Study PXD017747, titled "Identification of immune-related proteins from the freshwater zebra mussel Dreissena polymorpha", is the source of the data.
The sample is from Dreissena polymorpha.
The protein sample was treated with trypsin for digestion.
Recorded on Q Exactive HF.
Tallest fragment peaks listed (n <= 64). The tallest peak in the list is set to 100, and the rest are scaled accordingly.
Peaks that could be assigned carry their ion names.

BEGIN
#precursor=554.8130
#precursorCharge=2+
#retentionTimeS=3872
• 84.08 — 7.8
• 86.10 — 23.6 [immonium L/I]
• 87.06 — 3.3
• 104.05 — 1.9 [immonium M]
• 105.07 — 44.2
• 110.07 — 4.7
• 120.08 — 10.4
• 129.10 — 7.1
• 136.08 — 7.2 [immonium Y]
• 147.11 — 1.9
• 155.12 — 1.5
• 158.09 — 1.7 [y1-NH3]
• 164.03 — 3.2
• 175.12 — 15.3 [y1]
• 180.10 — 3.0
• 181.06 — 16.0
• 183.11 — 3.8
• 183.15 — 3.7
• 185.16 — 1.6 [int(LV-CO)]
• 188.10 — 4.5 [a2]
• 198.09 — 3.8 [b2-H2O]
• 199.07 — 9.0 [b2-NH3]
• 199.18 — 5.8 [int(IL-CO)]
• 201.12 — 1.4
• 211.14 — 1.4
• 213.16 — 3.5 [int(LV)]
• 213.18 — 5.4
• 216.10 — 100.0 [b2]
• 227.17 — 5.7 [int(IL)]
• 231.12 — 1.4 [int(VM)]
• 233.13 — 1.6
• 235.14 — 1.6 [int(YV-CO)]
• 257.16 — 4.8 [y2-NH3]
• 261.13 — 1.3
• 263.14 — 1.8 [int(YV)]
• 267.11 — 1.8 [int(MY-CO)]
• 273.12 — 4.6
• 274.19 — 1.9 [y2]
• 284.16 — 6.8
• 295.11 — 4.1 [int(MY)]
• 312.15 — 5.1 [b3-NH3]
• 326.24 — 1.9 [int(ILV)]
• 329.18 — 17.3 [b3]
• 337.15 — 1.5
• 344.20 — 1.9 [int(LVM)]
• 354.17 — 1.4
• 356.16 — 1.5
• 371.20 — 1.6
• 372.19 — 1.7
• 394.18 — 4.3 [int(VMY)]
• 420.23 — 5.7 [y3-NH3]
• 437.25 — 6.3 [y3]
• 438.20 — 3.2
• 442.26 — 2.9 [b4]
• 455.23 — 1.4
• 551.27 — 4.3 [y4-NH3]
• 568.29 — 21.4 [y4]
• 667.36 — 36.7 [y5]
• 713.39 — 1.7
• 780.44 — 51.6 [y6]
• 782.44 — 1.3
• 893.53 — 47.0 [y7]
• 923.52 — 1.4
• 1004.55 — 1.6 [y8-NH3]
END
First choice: SQILVMYVR (very high)
Formula: C50H85N13O13S; Calculated monoisotopic mass: 1107.6111 Da; Mass error: +0.4 ppm; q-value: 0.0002; From protein: Alpha-2-macroglobulin bait region domain-containing protein (DPMN_036569, A0A9D4MBR8); Location: 547-555; Species: Dreissena polymorpha; Precursor neutral mass: 1107.611 Da; Order taken from the database: S1-Q2